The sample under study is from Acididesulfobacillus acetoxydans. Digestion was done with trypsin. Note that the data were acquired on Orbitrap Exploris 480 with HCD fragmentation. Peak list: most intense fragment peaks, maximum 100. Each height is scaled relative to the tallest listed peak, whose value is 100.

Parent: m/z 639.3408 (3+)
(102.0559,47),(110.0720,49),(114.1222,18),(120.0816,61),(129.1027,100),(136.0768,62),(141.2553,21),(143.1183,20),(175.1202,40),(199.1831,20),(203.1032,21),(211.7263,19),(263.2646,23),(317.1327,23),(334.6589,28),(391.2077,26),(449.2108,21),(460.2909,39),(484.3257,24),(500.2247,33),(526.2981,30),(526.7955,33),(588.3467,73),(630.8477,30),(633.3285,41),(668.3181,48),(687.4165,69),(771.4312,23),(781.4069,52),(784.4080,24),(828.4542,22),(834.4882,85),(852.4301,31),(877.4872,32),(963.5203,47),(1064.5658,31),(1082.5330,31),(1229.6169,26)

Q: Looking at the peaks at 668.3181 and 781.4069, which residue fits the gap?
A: The difference is 113.0888, which corresponds to leucine or isoleucine (L/I), residue mass 113.0841.

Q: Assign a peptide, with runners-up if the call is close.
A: DNRNPALATEFVQTALR
P(correct): 99%
Alternative assignments: none

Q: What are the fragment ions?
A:
immonium E: 102.0559
immonium F: 120.0816
y1: 175.1202
b6(2+): 334.6589
b7(2+): 391.2077
y4: 460.2909
b4: 500.2247
y5: 588.3467
parent-H2O(3+): 633.3285
b6: 668.3181
y6: 687.4165
b7: 781.4069
y7: 834.4882
b8: 852.4301
y8: 963.5203
y9: 1064.5658
b10: 1082.5330
b11: 1229.6169

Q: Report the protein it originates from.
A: Cob(I)alamin adenosyltransferase (DEACI_2583, A0A8S0WGI3), residues 84 to 100.

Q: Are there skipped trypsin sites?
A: The number of missed sites is 1: after R3.

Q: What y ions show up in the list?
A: y1, y4, y5, y6, y7, y8 and y9.

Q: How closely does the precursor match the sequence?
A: Calc. m/z 639.3377, error +4.9 ppm.